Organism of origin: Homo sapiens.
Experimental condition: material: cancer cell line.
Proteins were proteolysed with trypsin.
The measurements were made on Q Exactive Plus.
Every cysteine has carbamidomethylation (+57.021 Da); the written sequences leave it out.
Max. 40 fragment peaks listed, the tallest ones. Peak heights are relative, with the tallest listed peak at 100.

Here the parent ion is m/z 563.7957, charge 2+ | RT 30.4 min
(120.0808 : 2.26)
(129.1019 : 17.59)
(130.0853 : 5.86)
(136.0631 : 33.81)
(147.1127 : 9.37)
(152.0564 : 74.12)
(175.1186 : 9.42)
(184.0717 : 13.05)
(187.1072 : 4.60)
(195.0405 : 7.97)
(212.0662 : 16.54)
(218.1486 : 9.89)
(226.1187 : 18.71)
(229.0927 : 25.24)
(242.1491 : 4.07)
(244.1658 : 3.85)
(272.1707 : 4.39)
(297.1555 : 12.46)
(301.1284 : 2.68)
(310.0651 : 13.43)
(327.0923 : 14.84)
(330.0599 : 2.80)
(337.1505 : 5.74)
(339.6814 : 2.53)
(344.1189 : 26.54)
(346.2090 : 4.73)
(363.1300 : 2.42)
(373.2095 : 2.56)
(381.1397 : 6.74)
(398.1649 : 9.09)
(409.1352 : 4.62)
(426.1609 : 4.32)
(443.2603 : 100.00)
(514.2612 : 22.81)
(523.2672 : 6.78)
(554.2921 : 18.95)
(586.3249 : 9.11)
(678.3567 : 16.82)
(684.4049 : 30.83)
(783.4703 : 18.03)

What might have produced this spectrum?
NNDVLQPQAK
Estimated probability: 0.99
Lower-ranked matches: none

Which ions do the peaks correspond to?
y1-H2O: 129.1019
y1-NH3: 130.0853
y1: 147.1127
b2-NH3: 212.0662
y2: 218.1486
int QP: 226.1187
b2: 229.0927
int LQ: 242.1491
int PQA: 297.1555
b3-NH3: 327.0923
b3: 344.1189
y3: 346.2090
b4-NH3: 426.1609
y4: 443.2603
y5-NH3: 554.2921
y6: 684.4049
y7: 783.4703

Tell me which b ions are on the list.
b2 and b3.

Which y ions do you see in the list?
y1, y2, y3, y4, y6 and y7.

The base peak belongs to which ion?
m/z 443.2603, ion y4, the last 4 residues (PQAK), charge 1+.

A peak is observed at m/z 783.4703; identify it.
Identity of m/z 783.4703: y7 - the last 7 residues (VLQPQAK), charge 1+.